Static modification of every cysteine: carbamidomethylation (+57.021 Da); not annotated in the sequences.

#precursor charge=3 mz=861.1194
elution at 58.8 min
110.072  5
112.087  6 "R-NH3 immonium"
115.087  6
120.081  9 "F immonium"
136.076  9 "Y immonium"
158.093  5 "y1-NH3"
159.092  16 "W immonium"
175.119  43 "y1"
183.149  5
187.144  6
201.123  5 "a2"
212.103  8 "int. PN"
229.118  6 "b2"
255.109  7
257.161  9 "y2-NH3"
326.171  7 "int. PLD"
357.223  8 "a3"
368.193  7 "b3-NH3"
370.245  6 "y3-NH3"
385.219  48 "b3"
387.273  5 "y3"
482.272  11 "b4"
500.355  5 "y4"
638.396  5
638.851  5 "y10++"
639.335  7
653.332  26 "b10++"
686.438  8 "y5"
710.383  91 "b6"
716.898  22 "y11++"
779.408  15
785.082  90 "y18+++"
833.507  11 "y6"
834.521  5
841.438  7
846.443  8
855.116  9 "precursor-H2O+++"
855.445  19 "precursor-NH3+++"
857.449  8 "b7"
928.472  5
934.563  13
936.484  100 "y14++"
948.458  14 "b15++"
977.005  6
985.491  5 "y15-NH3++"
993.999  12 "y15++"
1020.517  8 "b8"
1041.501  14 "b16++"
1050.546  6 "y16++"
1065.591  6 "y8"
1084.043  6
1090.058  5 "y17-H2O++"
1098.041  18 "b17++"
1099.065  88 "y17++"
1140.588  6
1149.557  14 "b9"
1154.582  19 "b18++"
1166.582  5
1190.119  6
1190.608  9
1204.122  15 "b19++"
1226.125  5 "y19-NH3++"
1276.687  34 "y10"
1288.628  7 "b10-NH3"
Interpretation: LDRPLDFYERPNMTFWLLVR 99%
Molecular formula: C121H181N31O30S
Calculated mass: 2580.3311 Da
Intensity explained: 87%
Bond coverage: 16 of 19
Organism: Homo sapiens
Precursor neutral mass: 2580.336 Da

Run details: The sample was obtained from Homo sapiens. Protease: trypsin. Fragmented using HCD.